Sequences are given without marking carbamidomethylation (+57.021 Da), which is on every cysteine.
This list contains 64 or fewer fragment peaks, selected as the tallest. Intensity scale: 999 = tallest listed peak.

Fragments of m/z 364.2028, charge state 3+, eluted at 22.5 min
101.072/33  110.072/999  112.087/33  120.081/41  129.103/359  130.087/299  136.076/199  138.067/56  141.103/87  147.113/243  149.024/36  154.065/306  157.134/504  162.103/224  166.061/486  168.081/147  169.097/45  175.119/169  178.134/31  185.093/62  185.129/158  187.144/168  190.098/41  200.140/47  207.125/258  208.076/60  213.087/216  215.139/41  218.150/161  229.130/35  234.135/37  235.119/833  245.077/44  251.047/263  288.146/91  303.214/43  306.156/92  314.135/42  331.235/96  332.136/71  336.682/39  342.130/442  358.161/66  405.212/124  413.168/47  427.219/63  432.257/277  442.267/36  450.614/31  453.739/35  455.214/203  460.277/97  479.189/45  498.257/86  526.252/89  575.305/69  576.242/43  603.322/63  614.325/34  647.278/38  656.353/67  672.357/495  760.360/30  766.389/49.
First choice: LAPHPDELAK (prob. 99%)
Precursor error: +4.3 ppm
Share of listed intensity explained: 49%
Bonds covered: 8 of 9
Protein: Immunoglobulin heavy constant mu (IGHM, H9GZQ9)
Protein positions: 358-367
Termini: one end was not made by the enzyme
What each peak is:
m/z 110.072: Imm-H
m/z 129.103: y1-18
m/z 130.087: y1-17
m/z 147.113: y1
m/z 157.134: a2
m/z 185.129: b2
m/z 200.140: y2-18
m/z 218.150: y2
m/z 306.156: int(APH)
m/z 331.235: y3
m/z 336.682: y6(2+)
m/z 342.130: int(PDE)
m/z 358.161: int(DEL)
m/z 405.212: y7(2+)
m/z 442.267: y4-18
m/z 453.739: y8(2+)
m/z 455.214: int(PDEL)
m/z 460.277: y4
m/z 479.189: int(HPDE)
m/z 526.252: int(PDELA)
m/z 575.305: y5
m/z 576.242: int(PHPDE)
m/z 672.357: y6
m/z 760.360: b7

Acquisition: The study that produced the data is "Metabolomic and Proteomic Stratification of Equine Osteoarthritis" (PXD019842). Sample: Equus caballus. Sample details: material: synovial fluid; extract: native (no depletion). Proteins were proteolysed with trypsin. MS/MS acquired on Q Exactive.